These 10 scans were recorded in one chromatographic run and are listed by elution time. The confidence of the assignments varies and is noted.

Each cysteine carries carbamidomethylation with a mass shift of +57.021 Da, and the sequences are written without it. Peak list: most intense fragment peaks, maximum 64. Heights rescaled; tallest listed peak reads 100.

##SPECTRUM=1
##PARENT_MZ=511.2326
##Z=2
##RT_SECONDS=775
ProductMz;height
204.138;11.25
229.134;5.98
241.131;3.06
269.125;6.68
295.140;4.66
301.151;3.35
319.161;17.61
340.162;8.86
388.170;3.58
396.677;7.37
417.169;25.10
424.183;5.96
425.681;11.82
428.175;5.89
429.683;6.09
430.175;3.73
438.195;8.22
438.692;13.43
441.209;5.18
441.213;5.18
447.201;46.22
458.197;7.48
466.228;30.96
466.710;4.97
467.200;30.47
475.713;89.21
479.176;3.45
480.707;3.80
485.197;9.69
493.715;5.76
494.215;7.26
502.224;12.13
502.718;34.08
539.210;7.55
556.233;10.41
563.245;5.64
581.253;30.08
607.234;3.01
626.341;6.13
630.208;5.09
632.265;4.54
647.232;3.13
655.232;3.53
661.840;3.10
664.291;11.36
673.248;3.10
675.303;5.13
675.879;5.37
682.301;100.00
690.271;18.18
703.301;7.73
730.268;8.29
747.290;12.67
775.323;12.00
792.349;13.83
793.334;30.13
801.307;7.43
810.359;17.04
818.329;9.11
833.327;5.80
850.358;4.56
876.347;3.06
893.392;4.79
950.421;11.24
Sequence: no reliable match

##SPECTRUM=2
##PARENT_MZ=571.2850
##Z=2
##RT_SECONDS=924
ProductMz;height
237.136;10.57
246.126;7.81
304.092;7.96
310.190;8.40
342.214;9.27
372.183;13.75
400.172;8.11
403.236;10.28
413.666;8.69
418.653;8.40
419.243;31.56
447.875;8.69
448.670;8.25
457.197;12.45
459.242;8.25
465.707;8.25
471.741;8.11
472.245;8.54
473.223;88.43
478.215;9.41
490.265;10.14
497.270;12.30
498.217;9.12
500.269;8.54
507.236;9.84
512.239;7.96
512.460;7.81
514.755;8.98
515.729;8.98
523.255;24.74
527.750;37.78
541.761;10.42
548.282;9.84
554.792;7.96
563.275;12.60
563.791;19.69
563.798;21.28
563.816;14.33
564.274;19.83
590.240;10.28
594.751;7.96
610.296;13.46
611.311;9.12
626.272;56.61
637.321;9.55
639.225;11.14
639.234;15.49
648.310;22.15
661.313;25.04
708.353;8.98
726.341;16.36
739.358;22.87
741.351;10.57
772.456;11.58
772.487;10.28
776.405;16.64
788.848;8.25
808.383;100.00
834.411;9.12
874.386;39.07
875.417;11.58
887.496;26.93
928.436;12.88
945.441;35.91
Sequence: PVHFEEIDR
Confidence in the match: probable
Fragment annotation: 473.223 -> y7^2, 610.296 -> b5, 661.313 -> y5, 808.383 -> y6, 834.411 -> b7-H2O, 945.441 -> y7

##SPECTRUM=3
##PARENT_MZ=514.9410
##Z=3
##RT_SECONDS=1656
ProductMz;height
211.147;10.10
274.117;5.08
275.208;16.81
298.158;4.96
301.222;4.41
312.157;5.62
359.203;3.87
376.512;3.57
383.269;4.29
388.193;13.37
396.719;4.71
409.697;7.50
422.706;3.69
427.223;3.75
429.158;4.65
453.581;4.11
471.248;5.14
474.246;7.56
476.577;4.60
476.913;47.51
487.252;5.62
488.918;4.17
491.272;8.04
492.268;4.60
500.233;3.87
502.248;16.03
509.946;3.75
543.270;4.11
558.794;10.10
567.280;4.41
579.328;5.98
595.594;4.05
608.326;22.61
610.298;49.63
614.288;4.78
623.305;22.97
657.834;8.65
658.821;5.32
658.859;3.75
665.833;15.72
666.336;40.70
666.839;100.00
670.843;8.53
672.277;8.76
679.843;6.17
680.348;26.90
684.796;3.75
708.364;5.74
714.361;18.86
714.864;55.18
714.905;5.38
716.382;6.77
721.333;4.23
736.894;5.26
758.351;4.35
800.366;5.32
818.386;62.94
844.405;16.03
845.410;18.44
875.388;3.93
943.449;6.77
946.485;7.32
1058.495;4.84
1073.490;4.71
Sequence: unknown

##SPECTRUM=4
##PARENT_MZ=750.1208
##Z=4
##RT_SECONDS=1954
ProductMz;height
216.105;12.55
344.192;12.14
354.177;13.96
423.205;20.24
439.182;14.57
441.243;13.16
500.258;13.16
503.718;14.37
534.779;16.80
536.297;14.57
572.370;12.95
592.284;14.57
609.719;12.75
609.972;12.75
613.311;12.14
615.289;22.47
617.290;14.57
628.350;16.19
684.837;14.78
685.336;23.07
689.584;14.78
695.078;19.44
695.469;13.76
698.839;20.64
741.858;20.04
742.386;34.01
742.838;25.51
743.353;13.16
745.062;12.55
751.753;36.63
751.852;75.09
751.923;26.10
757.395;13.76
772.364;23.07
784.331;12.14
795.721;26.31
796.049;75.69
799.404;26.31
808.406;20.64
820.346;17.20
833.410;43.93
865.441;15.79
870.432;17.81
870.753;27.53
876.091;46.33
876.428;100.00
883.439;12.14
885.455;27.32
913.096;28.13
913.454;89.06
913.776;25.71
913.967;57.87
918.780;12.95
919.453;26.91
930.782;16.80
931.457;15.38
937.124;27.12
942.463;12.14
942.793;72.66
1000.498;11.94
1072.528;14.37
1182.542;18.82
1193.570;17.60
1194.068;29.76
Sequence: no confident match

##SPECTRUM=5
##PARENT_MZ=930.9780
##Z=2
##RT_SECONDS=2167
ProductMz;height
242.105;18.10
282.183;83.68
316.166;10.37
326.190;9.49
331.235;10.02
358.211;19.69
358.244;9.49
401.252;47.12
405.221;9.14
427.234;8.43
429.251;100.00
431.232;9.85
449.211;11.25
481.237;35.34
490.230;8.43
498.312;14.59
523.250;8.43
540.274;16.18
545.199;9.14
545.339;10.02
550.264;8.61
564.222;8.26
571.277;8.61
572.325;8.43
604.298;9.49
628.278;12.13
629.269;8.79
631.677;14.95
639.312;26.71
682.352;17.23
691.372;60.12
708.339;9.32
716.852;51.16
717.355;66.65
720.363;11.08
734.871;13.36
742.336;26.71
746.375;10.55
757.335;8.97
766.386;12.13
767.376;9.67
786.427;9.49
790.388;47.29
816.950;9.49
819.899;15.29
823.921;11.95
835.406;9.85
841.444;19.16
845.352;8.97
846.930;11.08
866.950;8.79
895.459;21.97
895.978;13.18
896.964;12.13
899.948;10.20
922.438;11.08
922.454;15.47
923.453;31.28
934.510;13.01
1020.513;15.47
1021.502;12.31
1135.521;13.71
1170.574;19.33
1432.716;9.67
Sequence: none found

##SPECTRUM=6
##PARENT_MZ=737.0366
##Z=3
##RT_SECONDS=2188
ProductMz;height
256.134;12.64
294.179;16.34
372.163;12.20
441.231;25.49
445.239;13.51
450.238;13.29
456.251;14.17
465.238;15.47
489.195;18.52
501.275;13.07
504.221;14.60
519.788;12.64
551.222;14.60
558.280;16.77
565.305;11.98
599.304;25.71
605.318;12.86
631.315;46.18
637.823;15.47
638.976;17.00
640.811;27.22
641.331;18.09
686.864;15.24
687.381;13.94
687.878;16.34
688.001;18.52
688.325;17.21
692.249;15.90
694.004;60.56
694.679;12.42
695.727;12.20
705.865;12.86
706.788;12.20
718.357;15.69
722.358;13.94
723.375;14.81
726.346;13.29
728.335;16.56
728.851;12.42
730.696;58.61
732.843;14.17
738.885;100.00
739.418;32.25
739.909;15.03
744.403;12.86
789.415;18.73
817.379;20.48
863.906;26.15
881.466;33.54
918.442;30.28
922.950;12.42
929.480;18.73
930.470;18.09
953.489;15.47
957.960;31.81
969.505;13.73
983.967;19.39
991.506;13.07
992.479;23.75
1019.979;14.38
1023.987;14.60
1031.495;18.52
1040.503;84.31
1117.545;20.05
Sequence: KPEEFWNQYRKEALDQK
Confidence in the match: uncertain
Fragment annotation: 631.315 -> b5, 817.379 -> b6, 983.967 -> y15-NH3^2, 992.479 -> y15^2

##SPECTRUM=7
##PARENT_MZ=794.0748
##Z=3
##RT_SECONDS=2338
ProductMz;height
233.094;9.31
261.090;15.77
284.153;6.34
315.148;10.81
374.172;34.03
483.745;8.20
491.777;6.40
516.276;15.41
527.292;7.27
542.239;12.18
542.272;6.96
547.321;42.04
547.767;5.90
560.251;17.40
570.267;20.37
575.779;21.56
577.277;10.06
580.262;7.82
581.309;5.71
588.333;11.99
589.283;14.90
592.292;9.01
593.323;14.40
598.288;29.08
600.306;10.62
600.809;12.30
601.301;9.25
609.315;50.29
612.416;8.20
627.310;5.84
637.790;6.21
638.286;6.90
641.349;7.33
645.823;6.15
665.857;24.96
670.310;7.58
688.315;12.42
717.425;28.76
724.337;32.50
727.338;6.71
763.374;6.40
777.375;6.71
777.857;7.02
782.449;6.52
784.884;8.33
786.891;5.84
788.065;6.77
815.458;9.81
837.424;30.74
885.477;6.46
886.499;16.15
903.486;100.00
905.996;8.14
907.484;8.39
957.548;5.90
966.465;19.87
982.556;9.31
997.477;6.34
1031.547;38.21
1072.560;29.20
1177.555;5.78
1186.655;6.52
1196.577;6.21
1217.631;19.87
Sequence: unknown

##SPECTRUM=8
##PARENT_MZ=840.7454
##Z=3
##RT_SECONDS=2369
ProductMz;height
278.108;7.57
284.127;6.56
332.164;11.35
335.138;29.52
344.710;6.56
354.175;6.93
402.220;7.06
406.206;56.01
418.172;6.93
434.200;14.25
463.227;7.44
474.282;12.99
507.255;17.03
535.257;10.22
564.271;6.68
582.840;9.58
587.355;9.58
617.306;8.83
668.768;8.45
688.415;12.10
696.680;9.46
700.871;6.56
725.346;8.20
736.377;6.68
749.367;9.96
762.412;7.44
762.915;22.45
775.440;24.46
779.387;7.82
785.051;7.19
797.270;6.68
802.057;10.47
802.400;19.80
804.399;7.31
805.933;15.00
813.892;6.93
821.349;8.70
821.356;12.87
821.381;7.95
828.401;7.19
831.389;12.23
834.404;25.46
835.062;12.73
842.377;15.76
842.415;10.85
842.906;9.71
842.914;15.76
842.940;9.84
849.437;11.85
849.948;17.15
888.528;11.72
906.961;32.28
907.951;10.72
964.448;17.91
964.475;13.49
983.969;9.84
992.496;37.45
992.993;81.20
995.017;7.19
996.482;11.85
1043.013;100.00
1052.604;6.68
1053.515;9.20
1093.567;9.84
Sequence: unknown

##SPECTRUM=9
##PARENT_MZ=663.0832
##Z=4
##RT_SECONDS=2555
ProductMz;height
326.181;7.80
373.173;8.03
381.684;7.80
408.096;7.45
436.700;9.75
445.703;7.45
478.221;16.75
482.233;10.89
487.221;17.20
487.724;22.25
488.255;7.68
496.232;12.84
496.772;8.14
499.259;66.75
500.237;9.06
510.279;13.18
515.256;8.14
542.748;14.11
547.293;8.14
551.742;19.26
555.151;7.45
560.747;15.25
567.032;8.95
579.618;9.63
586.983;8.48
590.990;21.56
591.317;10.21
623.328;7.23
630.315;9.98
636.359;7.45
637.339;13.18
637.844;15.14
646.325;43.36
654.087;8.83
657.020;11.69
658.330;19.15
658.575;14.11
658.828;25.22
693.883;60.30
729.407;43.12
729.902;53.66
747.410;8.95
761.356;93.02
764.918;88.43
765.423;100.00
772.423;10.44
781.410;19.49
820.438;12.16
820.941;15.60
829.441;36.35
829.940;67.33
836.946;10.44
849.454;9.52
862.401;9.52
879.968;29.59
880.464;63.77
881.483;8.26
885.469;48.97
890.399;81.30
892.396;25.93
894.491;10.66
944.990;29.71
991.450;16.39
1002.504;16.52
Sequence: unidentified
Several fragments fit a peptide of similar m/z: RNIDFDETEAAILEHIFEETKK, charge 4, m/z 662.83; its peaks: 499.259 -> b4, 761.356 -> b6, 781.410 -> y6, 890.399 -> b7, 894.491 -> y7, 991.450 -> b8

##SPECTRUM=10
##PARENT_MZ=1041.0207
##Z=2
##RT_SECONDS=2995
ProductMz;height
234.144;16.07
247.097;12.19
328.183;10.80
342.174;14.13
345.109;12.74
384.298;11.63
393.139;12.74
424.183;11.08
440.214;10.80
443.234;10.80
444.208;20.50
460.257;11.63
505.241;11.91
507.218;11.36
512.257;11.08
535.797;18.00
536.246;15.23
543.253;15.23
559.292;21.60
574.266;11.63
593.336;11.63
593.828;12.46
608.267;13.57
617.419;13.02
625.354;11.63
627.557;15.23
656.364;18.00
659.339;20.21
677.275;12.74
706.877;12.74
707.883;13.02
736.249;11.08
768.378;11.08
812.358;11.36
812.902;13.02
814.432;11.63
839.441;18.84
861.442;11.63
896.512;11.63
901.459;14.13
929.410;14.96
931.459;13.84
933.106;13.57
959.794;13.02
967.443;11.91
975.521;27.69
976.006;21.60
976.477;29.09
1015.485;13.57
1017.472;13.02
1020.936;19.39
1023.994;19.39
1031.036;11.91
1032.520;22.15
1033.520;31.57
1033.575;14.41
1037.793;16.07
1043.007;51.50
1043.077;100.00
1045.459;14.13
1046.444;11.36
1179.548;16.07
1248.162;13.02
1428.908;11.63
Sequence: NYDPAIARFMSIDPLTEK
Confidence in the match: outside chance
Fragment annotation: 393.139 -> b3, 901.459 -> b8, 1032.520 -> parent-NH3^2, 1033.520 -> y9, 1179.548 -> b10

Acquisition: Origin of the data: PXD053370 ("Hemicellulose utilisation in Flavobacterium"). In terms of species, the sample is from Flavobacterium sp. F52. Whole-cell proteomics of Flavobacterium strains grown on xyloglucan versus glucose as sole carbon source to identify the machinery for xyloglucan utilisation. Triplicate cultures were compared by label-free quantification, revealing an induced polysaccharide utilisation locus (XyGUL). Conditions of this sample: strain: DSM2064 (UW101); material: whole cells; medium: minimal A medium with xyloglucan. The digest was prepared with trypsin. Instrument for these spectra: Orbitrap Fusion.